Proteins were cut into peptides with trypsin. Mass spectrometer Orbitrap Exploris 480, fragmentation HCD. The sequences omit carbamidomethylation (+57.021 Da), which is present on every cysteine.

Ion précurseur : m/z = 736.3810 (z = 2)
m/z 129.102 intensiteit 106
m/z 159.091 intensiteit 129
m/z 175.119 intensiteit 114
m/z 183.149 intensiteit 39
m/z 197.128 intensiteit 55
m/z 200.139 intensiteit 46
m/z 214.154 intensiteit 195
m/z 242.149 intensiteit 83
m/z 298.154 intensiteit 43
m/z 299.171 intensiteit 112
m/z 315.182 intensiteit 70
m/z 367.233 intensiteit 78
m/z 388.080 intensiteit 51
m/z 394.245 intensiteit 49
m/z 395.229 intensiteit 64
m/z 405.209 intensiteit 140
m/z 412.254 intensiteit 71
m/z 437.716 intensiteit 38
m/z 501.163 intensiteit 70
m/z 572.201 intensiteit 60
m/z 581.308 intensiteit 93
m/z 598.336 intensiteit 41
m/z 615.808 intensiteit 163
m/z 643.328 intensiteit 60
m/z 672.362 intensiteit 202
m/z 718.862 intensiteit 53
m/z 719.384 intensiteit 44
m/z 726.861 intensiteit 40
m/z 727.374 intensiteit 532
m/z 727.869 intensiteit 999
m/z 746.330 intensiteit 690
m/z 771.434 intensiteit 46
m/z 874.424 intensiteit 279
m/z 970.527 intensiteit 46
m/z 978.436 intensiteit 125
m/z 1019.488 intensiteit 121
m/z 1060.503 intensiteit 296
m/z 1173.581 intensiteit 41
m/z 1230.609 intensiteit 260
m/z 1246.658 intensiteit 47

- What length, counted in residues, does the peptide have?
  12 amino acid residues.

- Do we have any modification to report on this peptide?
  The answer is no.

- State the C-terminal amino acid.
  It is arginine (R).

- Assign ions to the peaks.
  Imm-W = 159.091 | y1 = 175.119 | a2 = 214.154 | b2 = 242.149 | b3 = 299.171 | int. WK = 315.182 | b4-H2O = 394.245 | b4-NH3 = 395.229 | y3 = 405.209 | b4 = 412.254 | y7++ = 437.716 | b5-NH3 = 581.308 | b5 = 598.336 | y10++ = 615.808 | precursor-H2O++ = 727.374 | precursor-NH3++ = 727.869 | y6 = 746.330 | y7 = 874.424 | y8 = 1060.503 | y9 = 1173.581 | y10 = 1230.609

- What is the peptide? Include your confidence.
  QIGLWKPEDTER
Confidence: very strong
Other candidates: none